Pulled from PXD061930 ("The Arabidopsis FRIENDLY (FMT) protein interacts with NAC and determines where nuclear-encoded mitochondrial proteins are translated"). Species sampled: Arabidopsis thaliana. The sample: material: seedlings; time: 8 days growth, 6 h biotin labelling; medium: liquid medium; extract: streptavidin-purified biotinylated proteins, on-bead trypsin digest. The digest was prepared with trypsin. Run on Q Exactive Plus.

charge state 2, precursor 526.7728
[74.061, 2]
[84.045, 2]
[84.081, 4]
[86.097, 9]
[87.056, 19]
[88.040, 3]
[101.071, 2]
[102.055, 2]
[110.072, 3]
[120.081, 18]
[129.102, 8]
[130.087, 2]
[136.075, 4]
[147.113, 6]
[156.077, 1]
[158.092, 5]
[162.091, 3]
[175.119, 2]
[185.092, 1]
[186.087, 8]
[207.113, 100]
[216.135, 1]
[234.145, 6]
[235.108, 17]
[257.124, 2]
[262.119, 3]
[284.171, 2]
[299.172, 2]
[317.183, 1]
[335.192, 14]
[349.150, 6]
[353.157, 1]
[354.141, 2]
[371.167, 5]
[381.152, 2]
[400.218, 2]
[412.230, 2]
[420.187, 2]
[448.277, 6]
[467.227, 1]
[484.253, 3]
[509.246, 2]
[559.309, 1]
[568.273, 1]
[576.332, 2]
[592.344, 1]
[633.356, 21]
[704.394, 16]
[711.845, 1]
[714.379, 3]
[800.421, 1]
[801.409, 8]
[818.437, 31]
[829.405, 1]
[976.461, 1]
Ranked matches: {"SFNAGQITSK": 0.99}
Modifications: none; Molecular formula: C45H73N13O16; Precursor mass error: +1.2 ppm; Residues the ladder does not order: S1-F2
Peak assignments:
- 207.113: a2
- 818.437: y8
- 633.356: y6
- 87.056: imm(N)
- 120.081: imm(F)
- 235.108: b2
- 704.394: y7
- 335.192: y3
- 86.097: imm(L/I)
- 186.087: internal NA
- 801.409: y8-NH3
- 129.102: y1-H2O
- 448.277: y4
- 234.145: y2
- 147.113: y1
- 349.150: b3
- 158.092: internal NA-CO
- 371.167: internal NAGQ
- 84.081: imm(K-NH3)
- 262.119: internal FN
- 299.172: internal GQI
- 576.332: y5
- 130.087: y1-NH3
- 257.124: internal AGQ
- 84.045: imm(Q-NH3)
- 74.061: imm(T)
- 420.187: b4
- 101.071: imm(Q)
- 400.218: internal GQIT
- 800.421: y8-H2O
- 216.135: y2-H2O
- 317.183: y6^2
- 559.309: y5-NH3